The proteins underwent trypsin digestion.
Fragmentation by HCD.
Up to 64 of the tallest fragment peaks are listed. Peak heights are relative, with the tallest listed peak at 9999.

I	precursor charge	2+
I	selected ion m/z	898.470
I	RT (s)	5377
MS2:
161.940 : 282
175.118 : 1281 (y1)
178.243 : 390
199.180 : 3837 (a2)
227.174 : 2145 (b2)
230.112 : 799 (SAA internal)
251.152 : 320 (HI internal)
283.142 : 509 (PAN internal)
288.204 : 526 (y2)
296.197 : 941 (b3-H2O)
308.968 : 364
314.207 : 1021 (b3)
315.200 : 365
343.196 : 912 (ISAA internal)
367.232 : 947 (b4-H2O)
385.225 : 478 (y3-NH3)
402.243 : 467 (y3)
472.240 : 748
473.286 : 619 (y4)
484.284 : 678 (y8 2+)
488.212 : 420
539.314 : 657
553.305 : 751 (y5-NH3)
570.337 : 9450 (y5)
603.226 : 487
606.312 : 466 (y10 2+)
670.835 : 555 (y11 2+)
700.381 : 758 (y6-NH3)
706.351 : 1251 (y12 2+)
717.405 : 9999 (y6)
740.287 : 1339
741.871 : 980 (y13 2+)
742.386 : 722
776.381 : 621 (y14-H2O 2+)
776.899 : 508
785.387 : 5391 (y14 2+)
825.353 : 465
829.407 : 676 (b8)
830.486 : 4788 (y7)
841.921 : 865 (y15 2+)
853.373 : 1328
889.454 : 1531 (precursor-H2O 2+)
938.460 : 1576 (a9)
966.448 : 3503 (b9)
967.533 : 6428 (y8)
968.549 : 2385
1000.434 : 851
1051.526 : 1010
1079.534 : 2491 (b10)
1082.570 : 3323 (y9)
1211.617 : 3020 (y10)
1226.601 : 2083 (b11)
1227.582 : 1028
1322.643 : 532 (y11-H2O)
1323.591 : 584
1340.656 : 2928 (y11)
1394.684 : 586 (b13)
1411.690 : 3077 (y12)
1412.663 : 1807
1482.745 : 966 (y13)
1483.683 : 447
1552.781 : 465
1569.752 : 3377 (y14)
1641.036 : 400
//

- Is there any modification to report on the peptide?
  No, none.

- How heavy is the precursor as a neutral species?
  1794.925 Da, where the mass equals 2 times (m/z − 1.00728).

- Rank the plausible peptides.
  LISAAEEDHIFPANLR
Certainty: confident